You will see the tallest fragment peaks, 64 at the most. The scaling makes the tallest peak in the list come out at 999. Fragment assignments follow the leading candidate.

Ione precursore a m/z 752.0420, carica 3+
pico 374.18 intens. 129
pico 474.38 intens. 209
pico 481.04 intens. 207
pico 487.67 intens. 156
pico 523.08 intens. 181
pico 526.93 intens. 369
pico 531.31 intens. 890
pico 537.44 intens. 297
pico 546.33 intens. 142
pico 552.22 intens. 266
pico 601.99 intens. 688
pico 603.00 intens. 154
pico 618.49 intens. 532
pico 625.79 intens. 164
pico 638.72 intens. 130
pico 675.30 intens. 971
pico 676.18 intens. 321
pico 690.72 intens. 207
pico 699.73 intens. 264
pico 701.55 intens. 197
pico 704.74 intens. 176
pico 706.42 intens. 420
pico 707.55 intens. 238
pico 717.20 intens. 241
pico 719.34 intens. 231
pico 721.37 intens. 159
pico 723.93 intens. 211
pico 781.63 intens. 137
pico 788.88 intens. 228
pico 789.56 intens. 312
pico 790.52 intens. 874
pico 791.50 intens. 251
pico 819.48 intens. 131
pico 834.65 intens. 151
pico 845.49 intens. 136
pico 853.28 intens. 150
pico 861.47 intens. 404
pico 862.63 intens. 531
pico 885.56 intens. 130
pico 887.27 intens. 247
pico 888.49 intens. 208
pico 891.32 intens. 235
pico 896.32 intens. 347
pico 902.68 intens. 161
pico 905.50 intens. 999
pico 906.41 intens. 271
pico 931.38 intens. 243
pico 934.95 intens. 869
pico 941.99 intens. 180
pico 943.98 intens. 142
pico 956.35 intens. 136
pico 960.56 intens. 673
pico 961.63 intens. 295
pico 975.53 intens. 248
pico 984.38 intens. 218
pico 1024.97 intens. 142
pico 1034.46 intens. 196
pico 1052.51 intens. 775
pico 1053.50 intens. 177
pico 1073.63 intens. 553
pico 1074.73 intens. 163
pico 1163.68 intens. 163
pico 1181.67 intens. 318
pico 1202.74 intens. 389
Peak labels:
474.38	y_4
481.04	b_8++
526.93	y_10++
531.31	y_5
537.44	b_9++
601.99	b_10++
618.49	y_6
675.30	y_7
676.18	y_7 iso1
719.34	y_19+++
723.93	b_12-H2O++
781.63	b_13-H2O++
790.52	y_8 or b_13++
861.47	b_7
862.63	b_15++
891.32	b_16++
905.50	y_9
906.41	y_9 iso1
960.56	b_8
961.63	b_8 iso1
984.38	b_18++
1034.46	y_18++ or y_10-H2O
1052.51	y_10
1053.50	y_10 iso1
1073.63	b_9
1074.73	b_9 iso1
1181.67	y_11
1202.74	b_10
Sequences that fit: {"VSNQRFEVIEFDDGSGSVLR": 0.99}
Precursor mass error: +0.7 ppm
Intensity explained: 61%
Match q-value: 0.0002
Residues whose order the peaks leave open: S2-E7, S17-V18, L19-R20

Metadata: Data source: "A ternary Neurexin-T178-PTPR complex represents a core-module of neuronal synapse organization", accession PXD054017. The study's record names Mus musculus and Rattus norvegicus. Recorded for this sample: material: brain membrane fraction; treatment: affinity purification with anti-RTN4R; method: Orbitrap Elite, CID top10. The digesting enzyme was trypsin. Fragment tolerance: 0.5 m/z.